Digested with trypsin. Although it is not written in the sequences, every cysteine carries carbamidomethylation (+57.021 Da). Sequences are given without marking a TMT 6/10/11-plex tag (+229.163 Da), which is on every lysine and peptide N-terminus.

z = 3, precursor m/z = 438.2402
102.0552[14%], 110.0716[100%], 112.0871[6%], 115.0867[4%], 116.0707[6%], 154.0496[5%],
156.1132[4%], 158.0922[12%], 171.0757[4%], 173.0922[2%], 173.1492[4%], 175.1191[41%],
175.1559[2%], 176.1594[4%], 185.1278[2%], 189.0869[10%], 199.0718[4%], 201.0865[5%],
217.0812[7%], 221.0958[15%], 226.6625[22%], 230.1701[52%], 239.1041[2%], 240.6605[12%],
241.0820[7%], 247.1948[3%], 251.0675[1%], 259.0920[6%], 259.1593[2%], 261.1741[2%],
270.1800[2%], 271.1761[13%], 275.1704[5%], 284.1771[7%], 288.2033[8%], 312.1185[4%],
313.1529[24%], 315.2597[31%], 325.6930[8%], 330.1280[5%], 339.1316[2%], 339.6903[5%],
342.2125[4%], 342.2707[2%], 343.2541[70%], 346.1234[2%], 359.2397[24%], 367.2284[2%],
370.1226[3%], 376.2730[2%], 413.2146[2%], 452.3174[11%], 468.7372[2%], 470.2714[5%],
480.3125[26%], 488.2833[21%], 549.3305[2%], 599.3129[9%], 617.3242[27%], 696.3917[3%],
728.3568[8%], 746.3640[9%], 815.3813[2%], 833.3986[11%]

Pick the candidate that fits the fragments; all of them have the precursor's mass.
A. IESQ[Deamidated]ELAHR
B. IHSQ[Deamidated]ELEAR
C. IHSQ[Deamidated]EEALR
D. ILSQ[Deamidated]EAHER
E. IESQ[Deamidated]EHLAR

IHSQ[Deamidated]EEALR, candidate C. Matched b and y ions stand at 2 for A, 11 for B, 13 for C, 2 for D and 3 for E.

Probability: 99%
Annotated peaks: 110.0716 (imm(H)); 343.2541 (b1); 230.1701 (cleaved tag); 175.1191 (y1); 315.2597 (a1); 617.3242 (y5); 480.3125 (b2); 359.2397 (y3); 488.2833 (y4); 102.0552 (imm(E)); 271.1761 (y2-NH3); 158.0922 (y1-NH3); 240.6605 (b2²⁺); 452.3174 (a2); 833.3986 (y7); 189.0869 (internal SQ[Deamidated]-CO); 746.3640 (y6); 599.3129 (y5-H2O); 288.2033 (y2); 728.3568 (y6-H2O); 284.1771 (b3²⁺); 217.0812 (internal SQ[Deamidated]); 241.0820 (internal Q[Deamidated]E-H2O); 259.0920 (internal Q[Deamidated]E); 112.0871 (imm(R-NH3)); 275.1704 (b3-H2O²⁺); 470.2714 (y4-H2O); 330.1280 (internal EEA); 339.6903 (b4-H2O²⁺); 201.0865 (internal EA); 199.0718 (internal SQ[Deamidated]-H2O); 342.2125 (y3-NH3); 312.1185 (internal EEA-H2O); 696.3917 (b4); 549.3305 (b3-H2O); 185.1278 (internal AL); 173.0922 (internal EA-CO); 346.1234 (internal SQ[Deamidated]E); 413.2146 (b5²⁺); 468.7372 (b6-H2O²⁺); 815.3813 (y7-H2O)